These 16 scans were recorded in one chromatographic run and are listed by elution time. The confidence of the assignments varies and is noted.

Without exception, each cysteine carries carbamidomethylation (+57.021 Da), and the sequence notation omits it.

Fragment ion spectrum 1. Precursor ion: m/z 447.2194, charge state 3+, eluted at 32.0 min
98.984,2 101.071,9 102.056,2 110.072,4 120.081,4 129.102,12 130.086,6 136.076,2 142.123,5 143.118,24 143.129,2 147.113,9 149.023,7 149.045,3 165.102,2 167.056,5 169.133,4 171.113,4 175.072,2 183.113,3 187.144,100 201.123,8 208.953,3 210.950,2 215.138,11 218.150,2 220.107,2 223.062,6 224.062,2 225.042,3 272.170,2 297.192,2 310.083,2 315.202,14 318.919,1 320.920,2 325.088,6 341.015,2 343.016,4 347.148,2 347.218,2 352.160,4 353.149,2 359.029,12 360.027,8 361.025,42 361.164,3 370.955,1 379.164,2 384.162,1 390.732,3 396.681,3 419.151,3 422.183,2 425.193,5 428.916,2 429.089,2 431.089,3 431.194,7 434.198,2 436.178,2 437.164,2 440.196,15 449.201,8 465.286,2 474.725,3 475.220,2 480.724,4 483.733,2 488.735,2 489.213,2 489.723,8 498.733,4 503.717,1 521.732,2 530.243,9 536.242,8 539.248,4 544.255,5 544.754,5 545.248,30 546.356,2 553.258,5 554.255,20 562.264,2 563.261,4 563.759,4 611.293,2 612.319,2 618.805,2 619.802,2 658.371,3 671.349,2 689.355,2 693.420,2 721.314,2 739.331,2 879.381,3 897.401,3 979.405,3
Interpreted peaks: y1 +K 147.113 | y2 +A 218.150 | y3 +P 315.202 | y6 +E(+23.96)RD 739.331 | y8 +SA 897.401 | y8++ 449.201 | y9++ +V 498.733 | y10++ +E 563.261 | y11++ +I 619.802 | b2 +TI 215.138 | y1-H2O 129.102 | y1-NH3 130.086 | y2-NH3 201.123 | y3-H2O 297.192 | y6-H2O 721.314 | y6-H2O++ 361.164 | y7-H2O++ 396.681 | y8-H2O 879.381 | y8-H2O++ 440.196 | y10-H2O++ 554.255 | y11-NH3++ 611.293 | a2 187.144 | imm E 102.056 | y10++ isotope 563.759
What it could be:
1. TIEVSAERDPAK and an aluminium ion in place of three protons (+23.958 Da), position not fixed by the fragments (prob. 90%)

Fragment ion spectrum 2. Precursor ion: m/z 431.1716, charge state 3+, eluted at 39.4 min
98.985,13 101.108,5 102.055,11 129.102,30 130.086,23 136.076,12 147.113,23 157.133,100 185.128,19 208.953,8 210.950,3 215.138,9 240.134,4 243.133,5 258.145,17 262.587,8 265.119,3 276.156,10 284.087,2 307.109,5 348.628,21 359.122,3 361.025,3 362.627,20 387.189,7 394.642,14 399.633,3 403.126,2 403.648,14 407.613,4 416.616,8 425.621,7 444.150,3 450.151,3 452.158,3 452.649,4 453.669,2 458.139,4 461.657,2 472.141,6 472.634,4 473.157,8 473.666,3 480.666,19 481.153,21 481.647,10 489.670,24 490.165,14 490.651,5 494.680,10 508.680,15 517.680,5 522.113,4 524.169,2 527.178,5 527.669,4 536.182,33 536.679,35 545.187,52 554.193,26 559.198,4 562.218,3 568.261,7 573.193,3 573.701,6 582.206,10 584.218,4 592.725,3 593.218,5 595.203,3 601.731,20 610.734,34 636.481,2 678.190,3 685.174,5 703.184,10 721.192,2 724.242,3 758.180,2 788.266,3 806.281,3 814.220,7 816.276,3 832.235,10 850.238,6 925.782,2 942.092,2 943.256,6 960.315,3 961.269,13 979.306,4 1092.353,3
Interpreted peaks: y1 +K 147.113 | y2 +E 276.156 | y4 +YE 568.261 | y8++ 489.670 | y9++ +E 554.193 | y10++ +L 610.734 | b2 +AL 185.128 | b5 +EGD(+37.95) 524.169 | b6 +A 595.203 | b7 +E 724.242 | y1-H2O 129.102 | y1-NH3 130.086 | y2-H2O 258.145 | y3-H2O 387.189 | y7-H2O++ 452.158 | y7-NH3++ 452.649 | y8-H2O++ 480.666 | y9-H2O++ 545.187 | y10-H2O++ 601.731 | a2 157.133 | internal LE-CO 215.138 | internal LE 243.133 | imm K 101.108 | imm E 102.055 | imm Y 136.076
What it could be:
1. ALEGDAEYEEK with a calcium ion in place of two protons (+37.947 Da); the site is not settled (prob. 90%)

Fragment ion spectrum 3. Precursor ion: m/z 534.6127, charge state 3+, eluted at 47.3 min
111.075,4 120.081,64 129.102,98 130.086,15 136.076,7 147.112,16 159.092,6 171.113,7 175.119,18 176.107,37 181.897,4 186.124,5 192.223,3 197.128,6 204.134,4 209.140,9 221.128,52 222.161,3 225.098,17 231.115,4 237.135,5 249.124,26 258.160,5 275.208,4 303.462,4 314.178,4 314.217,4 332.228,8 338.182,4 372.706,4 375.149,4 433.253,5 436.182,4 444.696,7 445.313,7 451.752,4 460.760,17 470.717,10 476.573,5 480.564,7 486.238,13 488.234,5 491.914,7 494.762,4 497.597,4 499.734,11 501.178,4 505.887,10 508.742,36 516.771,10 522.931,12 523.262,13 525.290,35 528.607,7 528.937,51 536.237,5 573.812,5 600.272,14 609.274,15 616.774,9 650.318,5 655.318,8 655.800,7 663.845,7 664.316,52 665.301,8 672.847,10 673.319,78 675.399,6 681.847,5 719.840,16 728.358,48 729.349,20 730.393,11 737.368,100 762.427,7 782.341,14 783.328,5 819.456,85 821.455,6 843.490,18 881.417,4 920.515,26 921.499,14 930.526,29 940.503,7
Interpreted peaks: none made
What it could be: no peptide assigned

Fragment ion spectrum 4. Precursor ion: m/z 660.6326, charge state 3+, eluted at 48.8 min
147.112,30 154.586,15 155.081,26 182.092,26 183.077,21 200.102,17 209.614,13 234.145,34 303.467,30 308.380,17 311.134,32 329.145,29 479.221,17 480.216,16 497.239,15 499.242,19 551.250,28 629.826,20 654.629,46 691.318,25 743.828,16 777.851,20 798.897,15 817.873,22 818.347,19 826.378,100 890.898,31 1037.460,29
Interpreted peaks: y1 +K 147.112 | y2 +S 234.145 | y6 691.318 | y14++ 777.851 | y15++ +P 826.378 | y16++ +E 890.898 | b2 +QA 200.102 | b3 +E 329.145 | b5 +PA 497.239 | y15-NH3++ 817.873 | b2-H2O 182.092 | b2-NH3 183.077 | b3-H2O 311.134 | b5-H2O 479.221 | b6-NH3 551.250 | precursor-H2O+++ 654.629
What it could be:
1. QAEPAAQQVSQEAQEESK, carrying a sodium ion in place of a proton (+21.982 Da) at an undetermined site (prob. 40%)

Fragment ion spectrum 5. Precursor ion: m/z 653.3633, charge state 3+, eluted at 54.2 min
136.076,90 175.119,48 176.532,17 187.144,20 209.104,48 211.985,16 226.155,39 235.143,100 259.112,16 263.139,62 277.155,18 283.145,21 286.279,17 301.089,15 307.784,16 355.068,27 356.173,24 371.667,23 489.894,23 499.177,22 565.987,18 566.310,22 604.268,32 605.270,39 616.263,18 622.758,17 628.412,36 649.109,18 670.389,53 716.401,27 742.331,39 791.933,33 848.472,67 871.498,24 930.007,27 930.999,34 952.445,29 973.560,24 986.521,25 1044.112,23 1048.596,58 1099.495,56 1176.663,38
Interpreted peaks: y1 +R 175.119 | y5 628.412 | y7 +QN(+0.98) 871.498 | y8 +D 986.521 | y11++ +PKK 670.389 | y13++ +EN 791.933 | y14++ +L 848.472 | y14+++ 565.987 | y15++ +Y 930.007 | b2 +VY 263.139 | a2 235.143 | imm Y 136.076
What it could be:
1. VYLENPKKDQN(+0.98)QVILR (prob. 90%)
2. VYLENPKKDQ(+0.98)NQVILR (prob. 5%)
The fragments leave the site open.
Theoretical neutral mass: 1957.0633 Da; Share of listed intensity explained: 41%

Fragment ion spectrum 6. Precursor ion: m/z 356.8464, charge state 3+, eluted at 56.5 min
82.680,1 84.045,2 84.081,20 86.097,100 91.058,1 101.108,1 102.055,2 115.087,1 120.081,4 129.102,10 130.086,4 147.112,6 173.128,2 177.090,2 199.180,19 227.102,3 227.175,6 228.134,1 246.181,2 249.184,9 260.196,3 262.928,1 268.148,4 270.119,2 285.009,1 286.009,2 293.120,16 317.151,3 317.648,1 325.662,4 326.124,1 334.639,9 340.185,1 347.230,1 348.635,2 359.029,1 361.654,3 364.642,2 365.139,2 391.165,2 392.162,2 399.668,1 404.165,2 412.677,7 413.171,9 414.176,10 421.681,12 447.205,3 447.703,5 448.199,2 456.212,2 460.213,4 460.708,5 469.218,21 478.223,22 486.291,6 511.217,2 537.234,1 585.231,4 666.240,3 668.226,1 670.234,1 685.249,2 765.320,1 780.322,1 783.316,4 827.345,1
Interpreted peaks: y1 +K 147.112 | y2 +V 246.181 | y3 +T 347.230 | y6++ +ND(+37.95)D 365.139 | y7++ +L 421.681 | y8++ +I 478.223 | b2 +II 227.175 | y1-H2O 129.102 | y1-NH3 130.086 | y7-H2O++ 412.677 | y7-NH3++ 413.171 | y8-H2O++ 469.218 | a2 199.180 | internal LN 228.134 | imm K-NH3 84.081 | imm L/I 86.097 | imm K 101.108
What it could be:
1. IILNDDTVK + a calcium ion in place of two protons (+37.947 Da) (site open) (prob. 90%)

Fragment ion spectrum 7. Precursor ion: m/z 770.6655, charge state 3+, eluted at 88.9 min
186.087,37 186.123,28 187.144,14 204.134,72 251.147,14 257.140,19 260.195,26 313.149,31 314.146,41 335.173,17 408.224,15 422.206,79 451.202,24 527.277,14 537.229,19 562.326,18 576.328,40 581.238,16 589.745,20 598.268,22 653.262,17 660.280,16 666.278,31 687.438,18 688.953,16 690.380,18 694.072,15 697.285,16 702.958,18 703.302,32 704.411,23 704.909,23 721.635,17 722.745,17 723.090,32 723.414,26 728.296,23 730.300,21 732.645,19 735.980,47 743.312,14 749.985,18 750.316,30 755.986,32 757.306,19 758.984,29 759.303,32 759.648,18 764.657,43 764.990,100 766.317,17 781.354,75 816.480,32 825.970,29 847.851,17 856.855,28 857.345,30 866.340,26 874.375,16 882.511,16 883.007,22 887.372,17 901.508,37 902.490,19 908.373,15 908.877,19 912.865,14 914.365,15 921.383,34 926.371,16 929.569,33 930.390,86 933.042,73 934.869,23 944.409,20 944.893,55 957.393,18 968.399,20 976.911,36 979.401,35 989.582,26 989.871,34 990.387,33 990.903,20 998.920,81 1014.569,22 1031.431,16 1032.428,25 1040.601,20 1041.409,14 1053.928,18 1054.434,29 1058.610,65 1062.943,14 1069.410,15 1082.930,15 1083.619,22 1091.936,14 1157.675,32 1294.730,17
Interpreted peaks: y2 +GK 204.134 | y3 +M 335.173 | y4 +S 422.206 | y5 +D 537.229 | y7 +PF 781.354 | y8 +Y 944.409 | y9 +S 1031.431 | y15++ 856.855 | y16++ +F 930.390 | y17++ +H 998.920 | y18++ +Q 1062.943 | y19+++ +A 732.645 | b2 +NA 186.087 | b3 +Q 314.146 | b4 +H 451.202 | b5 +F 598.268 | b8 +IE(+37.95)T 979.401 | b10++ +AQ 589.745 | b15++ 887.372 | b16++ +D 944.893 | b18++ +SM 1053.928 | y2-H2O 186.123 | y6-H2O 666.278 | y15-H2O++ 847.851 | y16-H2O++ 921.383 | y17-NH3++ 990.387 | y18-NH3++ 1054.434 | b5-NH3 581.238 | b9-H2O 1032.428 | precursor-H2O+++ 764.657 | precursor-NH3+++ 764.990
What it could be:
1. NAQHFIETAQTSYPFDSMGK, carrying a calcium ion in place of two protons (+37.947 Da) at an undetermined site (prob. 90%)

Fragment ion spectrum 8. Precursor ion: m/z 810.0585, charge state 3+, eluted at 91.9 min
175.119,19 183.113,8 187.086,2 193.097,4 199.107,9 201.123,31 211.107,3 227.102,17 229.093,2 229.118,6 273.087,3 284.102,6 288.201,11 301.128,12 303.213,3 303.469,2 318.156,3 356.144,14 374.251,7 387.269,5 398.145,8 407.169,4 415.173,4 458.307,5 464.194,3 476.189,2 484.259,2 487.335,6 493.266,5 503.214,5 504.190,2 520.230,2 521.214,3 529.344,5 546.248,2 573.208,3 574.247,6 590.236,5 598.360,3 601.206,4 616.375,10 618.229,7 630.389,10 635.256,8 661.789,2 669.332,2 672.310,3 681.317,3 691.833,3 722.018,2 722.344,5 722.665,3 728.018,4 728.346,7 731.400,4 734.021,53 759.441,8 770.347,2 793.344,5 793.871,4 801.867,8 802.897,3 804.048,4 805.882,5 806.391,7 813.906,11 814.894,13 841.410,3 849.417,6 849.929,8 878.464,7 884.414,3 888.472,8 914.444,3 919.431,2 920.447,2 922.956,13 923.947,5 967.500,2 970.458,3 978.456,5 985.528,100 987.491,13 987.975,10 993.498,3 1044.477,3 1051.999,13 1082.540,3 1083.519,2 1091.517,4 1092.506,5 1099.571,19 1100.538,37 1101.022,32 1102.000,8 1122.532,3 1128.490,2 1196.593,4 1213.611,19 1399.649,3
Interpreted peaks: none made
What it could be: unidentified

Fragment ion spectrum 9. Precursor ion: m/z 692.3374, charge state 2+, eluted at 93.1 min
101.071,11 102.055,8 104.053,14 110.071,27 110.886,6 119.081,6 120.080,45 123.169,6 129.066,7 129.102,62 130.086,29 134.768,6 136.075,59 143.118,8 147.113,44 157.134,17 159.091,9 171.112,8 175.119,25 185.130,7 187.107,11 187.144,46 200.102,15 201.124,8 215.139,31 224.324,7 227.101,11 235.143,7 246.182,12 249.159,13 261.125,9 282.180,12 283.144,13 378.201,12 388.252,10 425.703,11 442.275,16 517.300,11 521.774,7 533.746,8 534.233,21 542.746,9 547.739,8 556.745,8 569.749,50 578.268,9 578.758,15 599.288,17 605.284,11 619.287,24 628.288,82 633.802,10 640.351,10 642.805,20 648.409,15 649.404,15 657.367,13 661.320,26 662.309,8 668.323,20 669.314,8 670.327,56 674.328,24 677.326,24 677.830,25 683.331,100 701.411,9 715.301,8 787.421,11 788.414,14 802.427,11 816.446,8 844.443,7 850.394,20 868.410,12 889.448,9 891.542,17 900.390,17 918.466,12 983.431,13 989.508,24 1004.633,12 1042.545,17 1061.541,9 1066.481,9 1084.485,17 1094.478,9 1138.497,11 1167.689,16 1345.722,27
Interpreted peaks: y1 +K 147.113 | y2 +V 246.182 | y4 +AA 388.252 | y5 +E 517.300 | y8 +E(+37.95)AI 868.410 | y9 +D 983.431 | y10 +T 1084.485 | y10++ 542.746 | y11++ +I 599.288 | y12++ +S 642.805 | b2 +VS 187.107 | b11 1138.497 | y1-H2O 129.102 | y1-NH3 130.086 | y8-H2O 850.394 | y8-H2O++ 425.703 | y10-H2O 1066.481 | y10-H2O++ 533.746 | y10-NH3++ 534.233 | y12-H2O++ 633.802 | b3-H2O 282.180 | precursor-H2O++ 683.331 | imm E 102.055
What it could be:
1. VSITDEAIEAAVK with a calcium ion in place of two protons (+37.947 Da) (unlocalised) (prob. 90%)

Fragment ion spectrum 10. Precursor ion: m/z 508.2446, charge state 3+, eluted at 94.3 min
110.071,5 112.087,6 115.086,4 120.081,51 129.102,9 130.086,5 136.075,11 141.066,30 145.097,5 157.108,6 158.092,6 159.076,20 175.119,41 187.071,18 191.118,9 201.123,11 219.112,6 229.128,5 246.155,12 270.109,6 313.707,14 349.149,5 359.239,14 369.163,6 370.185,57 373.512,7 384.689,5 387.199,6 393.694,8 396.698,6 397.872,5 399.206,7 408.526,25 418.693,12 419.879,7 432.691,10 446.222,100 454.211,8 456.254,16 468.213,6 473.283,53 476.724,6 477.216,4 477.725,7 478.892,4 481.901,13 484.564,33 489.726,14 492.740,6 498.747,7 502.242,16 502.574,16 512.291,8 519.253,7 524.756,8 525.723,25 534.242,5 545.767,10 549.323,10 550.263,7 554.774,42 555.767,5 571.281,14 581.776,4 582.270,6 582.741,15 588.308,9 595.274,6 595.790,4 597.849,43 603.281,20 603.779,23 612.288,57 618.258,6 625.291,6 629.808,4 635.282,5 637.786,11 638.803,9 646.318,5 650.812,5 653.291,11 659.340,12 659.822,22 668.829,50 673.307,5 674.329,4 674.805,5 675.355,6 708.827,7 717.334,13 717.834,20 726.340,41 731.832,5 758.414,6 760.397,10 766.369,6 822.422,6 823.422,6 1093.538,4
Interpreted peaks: none made
What it could be: no confident match

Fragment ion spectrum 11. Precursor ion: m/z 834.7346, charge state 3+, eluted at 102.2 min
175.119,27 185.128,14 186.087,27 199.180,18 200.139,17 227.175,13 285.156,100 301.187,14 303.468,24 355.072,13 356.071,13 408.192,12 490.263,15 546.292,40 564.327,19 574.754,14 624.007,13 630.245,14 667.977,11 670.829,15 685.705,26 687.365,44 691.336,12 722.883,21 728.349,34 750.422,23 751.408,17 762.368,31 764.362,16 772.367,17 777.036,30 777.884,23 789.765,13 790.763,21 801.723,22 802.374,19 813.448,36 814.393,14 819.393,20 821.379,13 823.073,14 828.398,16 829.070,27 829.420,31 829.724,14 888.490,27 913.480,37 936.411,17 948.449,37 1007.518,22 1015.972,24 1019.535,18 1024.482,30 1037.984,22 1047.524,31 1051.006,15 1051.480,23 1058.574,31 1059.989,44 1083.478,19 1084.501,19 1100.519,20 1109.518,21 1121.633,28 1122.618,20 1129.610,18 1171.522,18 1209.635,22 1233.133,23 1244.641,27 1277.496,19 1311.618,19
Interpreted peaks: y3 +GPK 301.187 | y6 +GST 546.292 | y8 +TD 762.368 | y9 +W 948.449 | y10 +V 1047.524 | y14++ 764.362 | y15++ +K 828.398 | y18++ +NYD 1024.482 | y19++ +A 1059.989 | y20++ +V 1109.518 | b3 +VGQ 285.156 | b13++ 728.349 | b14++ +V 777.884 | b19++ 1051.006 | y15-H2O++ 819.393 | y18-NH3++ 1015.972 | y19-NH3++ 1051.480 | y20-H2O++ 1100.519 | precursor-NH3+++ 829.070
What it could be:
1. VGQVANYDKLTLDVWTDGSTGPK and a potassium ion in place of a proton (+37.956 Da), position not fixed by the fragments (prob. 90%)

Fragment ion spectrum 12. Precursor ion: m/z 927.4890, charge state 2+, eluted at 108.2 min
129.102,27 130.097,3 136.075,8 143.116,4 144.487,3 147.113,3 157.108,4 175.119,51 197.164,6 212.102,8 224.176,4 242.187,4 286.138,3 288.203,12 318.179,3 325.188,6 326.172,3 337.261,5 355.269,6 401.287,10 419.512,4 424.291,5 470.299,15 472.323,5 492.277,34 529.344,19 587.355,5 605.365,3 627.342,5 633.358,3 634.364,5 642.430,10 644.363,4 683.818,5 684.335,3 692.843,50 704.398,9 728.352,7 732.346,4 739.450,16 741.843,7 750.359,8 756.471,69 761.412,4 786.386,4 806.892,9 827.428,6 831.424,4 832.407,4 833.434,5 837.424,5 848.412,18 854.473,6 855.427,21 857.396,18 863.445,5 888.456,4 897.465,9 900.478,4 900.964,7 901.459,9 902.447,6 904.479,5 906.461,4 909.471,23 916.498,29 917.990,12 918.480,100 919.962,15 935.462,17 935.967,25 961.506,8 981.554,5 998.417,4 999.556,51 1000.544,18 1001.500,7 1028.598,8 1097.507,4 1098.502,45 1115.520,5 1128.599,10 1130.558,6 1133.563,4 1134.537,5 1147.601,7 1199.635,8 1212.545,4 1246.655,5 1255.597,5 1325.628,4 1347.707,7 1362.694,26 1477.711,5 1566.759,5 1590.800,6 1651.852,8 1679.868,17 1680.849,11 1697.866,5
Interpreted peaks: y1 +R 175.119 | y2 +L 288.203 | y3 +L 401.287 | y4 +A 472.323 | y5 +G 529.344 | y6 +I 642.430 | y7 +N 756.471 | y13++ 692.843 | y14++ +D 750.359 | y15++ +L 806.892 | y16++ +L 863.445 | b2 +KL 242.187 | b3 +L 355.269 | b4 +D 470.299 | b5 +Y 633.358 | b6 +A 704.398 | b7 +E 833.434 | b8 +A 904.479 | b9 +G 961.506 | b10 +D(+21.98) 1098.502 | b11 +N 1212.545 | b12 +I 1325.628 | b15 +GAL 1566.759 | b16 +L 1679.868 | y1-H2O 157.108 | y7-NH3 739.450 | y11-NH3 1133.563 | y13-NH3++ 684.335 | y14-NH3++ 741.843 | b2-H2O 224.176 | b3-H2O 337.261 | b16-H2O++ 831.424 | a5 605.365 | precursor-H2O++ 918.480 | imm Y 136.075
What it could be:
1. KLLDYAEAGDNIGALLR with a sodium ion in place of a proton (+21.982 Da) (unlocalised) (prob. 90%)

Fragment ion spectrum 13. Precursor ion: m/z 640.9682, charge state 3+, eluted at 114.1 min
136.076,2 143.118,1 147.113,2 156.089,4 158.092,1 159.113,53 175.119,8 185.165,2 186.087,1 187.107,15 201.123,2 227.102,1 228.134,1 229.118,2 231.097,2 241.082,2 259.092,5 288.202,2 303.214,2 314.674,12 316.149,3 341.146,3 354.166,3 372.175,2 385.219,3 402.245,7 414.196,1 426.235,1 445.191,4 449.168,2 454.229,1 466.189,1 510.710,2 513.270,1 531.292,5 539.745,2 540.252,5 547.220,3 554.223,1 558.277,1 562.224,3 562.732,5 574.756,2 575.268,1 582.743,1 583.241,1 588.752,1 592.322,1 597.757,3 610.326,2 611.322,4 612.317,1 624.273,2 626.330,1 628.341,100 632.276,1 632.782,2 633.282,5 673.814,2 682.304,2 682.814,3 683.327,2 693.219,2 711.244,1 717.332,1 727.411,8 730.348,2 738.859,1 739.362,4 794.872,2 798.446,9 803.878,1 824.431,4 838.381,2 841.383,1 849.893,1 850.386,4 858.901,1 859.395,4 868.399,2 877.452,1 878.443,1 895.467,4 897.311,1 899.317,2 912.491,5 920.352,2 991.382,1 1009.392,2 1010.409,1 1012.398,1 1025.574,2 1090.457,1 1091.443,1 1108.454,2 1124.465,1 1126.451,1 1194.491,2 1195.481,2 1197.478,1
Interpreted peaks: y1 +R 175.119 | y2 +I 288.202 | y3 +N 402.245 | y4 +E 531.292 | y5 +P 628.341 | y5++ 314.674 | y6 +V 727.411 | y7 +A 798.446 | y8 +N 912.491 | y9 +L 1025.574 | y11++ +AD(+52.91) 632.782 | y12++ +V 682.304 | y13++ +L 738.859 | b2 +SV 187.107 | b3 +E 316.149 | b4 +E 445.191 | b5 +L 558.277 | b9 1009.392 | b11 +NA 1194.491 | y1-NH3 158.092 | y3-NH3 385.219 | y4-H2O 513.270 | y5-H2O 610.326 | y5-NH3 611.322 | y8-NH3 895.467 | y10-NH3++ 588.752 | y11-NH3++ 624.273 | y13-NH3++ 730.348 | y14-NH3++ 794.872 | y15-H2O++ 858.901 | y15-NH3++ 859.395 | b9-H2O 991.382 | a2 159.113 | internal NA 186.087 | internal VE-CO 201.123 | internal PE 227.102 | internal LN 228.134 | internal VE 229.118 | internal EE-CO 231.097 | internal EE-H2O 241.082 | internal EE 259.092 | internal PEN 341.146 | internal EEL-H2O 354.166 | internal EEL 372.175 | internal PENI 454.229
What it could be:
1. SVEELVADLNAVPENIR with an iron(III) ion in place of three protons (+52.911 Da) (unlocalised) (prob. 90%)

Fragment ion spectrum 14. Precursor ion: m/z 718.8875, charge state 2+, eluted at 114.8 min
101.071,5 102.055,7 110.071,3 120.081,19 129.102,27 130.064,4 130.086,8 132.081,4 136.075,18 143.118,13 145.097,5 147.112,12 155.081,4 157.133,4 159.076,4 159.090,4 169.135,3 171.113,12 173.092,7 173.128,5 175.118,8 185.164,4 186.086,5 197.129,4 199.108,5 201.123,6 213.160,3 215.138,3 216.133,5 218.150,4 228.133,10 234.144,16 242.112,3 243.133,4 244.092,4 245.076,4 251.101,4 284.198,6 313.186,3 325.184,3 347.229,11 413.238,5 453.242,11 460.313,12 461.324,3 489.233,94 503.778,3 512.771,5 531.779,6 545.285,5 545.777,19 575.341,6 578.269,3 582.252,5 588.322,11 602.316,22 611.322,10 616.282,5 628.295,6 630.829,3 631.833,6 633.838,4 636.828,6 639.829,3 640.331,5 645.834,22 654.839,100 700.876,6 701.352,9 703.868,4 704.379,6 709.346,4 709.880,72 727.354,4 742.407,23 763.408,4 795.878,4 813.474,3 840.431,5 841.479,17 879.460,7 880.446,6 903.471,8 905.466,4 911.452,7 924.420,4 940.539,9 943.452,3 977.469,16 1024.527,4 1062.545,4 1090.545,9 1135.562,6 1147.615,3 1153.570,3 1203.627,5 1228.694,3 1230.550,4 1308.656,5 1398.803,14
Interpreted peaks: y1 +K 147.112 | y2 +S 234.144 | y3 +L 347.229 | y4 +I 460.313 | y9 911.452 | y10 +L 1024.527 | y10++ 512.771 | y11 +E 1153.570 | y12++ +L 633.838 | b2 +AV 171.113 | b3 +L 284.198 | b4 +E 413.238 | b10 977.469 | b11 +I 1090.545 | b12 +L 1203.627 | y1-H2O 129.102 | y1-NH3 130.086 | y2-H2O 216.133 | y11-H2O 1135.562 | a2 143.118 | a11 1062.545 | precursor-H2O++ 709.880 | internal AGV 228.133 | imm E 102.055
What it could be:
1. AVLELAGVADILSK with a calcium ion in place of two protons (+37.947 Da) (unlocalised) (prob. 90%)

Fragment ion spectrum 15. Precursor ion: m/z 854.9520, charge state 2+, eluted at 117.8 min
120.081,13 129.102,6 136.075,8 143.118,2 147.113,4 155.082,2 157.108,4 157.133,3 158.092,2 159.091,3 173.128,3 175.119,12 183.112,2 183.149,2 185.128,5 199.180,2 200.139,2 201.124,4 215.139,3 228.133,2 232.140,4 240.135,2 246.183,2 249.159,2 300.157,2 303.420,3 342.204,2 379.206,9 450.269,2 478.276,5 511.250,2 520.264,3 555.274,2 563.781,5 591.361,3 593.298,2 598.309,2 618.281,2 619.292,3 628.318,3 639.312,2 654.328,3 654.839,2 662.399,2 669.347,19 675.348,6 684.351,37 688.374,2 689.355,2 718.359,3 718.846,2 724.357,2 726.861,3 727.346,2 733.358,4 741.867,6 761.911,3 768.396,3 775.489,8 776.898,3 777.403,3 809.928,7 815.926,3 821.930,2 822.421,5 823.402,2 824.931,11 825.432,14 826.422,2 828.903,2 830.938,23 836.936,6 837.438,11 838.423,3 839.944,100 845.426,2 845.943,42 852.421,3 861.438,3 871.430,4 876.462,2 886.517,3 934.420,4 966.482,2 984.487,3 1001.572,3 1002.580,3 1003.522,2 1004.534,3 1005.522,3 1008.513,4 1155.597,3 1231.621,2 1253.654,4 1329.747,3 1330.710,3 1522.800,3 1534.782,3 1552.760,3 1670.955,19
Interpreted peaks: none made
What it could be: not identified

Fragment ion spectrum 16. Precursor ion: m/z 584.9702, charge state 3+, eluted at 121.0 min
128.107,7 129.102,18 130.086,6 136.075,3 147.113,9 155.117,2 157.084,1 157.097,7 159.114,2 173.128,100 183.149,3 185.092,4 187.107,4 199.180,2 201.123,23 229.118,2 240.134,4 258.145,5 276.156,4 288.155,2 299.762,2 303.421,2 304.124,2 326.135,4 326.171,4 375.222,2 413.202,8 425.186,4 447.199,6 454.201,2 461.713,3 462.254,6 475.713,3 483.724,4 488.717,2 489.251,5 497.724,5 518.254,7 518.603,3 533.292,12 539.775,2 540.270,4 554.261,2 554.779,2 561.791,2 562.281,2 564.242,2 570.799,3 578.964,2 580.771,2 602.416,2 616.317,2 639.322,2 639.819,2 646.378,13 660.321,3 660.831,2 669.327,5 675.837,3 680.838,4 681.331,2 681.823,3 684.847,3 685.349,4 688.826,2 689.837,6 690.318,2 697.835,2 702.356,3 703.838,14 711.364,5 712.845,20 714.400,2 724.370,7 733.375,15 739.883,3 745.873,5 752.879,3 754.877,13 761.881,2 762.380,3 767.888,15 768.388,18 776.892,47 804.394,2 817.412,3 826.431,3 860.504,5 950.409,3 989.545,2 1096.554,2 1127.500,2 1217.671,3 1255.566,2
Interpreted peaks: y1 +K 147.113 | y2 +E 276.156 | y3 +V 375.222 | y4 +S 462.254 | y5 +A 533.292 | y6 +I 646.378 | y8 +TI 860.504 | y9 +E 989.545 | y12++ +LD(+37.95)I 684.847 | y13++ +P 733.375 | y13+++ 489.251 | y14++ +S 776.892 | y15++ +V 826.431 | b2 +TV 201.123 | b3 +S 288.155 | y1-H2O 129.102 | y1-NH3 130.086 | y2-H2O 258.145 | y12-H2O++ 675.837 | y13-H2O++ 724.370 | y14-H2O++ 767.888 | y14-NH3++ 768.388 | y15-H2O++ 817.412 | a2 173.128 | precursor-H2O+++ 578.964 | internal SP-CO 157.097 | internal VS-CO 159.114 | internal SP 185.092 | internal VS 187.107 | internal VE 229.118 | y12++ isotope 685.349
What it could be:
1. TVSPLDIETIIASVEK plus a calcium ion in place of two protons (+37.947 Da), site not determined (prob. 90%)

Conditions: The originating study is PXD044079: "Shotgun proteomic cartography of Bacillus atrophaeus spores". The material is from Bacillus atrophaeus ATCC 9372. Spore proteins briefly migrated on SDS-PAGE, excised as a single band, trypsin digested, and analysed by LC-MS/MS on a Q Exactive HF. Conditions of this sample: strain: ATCC 9372; material: spores; extract: SDS-PAGE single band, trypsin digest. Cleaved with trypsin. Spectra from Q Exactive HF.